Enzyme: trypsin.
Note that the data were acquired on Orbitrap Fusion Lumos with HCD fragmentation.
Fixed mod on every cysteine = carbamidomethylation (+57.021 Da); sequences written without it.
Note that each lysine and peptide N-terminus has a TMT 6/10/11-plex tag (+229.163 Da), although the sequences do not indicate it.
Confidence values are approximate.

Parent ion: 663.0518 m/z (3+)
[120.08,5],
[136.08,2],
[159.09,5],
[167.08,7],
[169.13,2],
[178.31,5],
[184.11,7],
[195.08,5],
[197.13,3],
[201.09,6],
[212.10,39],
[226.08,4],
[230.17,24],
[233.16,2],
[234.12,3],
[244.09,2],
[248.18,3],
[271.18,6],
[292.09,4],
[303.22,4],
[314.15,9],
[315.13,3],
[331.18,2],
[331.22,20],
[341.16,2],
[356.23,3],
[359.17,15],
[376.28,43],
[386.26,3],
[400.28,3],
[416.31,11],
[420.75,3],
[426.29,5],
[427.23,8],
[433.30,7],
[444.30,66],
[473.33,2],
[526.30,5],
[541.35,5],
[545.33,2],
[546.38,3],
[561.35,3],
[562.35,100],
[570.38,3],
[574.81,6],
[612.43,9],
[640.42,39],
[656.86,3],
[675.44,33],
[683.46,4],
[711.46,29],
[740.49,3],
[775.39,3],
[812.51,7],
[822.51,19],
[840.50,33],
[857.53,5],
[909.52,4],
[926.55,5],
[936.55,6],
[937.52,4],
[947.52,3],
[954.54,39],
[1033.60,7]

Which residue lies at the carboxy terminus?
Lysine [K].

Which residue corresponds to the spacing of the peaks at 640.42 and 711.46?
A residue mass of 71.04, that of alanine (A), matches the observed gap of 71.04.

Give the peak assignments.
120.08 [imm F]; 159.09 [imm W]; 169.13 [internal PV-CO]; 184.11 [internal NP-CO]; 197.13 [internal PV]; 201.09 [internal AE]; 212.10 [internal NP]; 226.08 [internal EN-H2O]; 230.17 [tag ion]; 244.09 [internal EN]; 303.22 [a1]; 315.13 [internal AEN]; 331.22 [b1]; 359.17 [internal PNF]; 376.28 [y1]; 416.31 [a2]; 426.29 [b2-H2O]; 444.30 [b2]; 541.35 [b3]; 545.33 [y2-NH3]; 562.35 [y2]; 612.43 [a4]; 640.42 [b4]; 675.44 [y3]; 683.46 [a5]; 711.46 [b5]; 812.51 [a6]; 822.51 [y4]; 840.50 [b6]; 926.55 [a7]; 936.55 [y5]; 937.52 [b7-NH3]; 954.54 [b7]; 1033.60 [y6]

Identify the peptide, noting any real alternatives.
TIPVAENPNFIWK 99%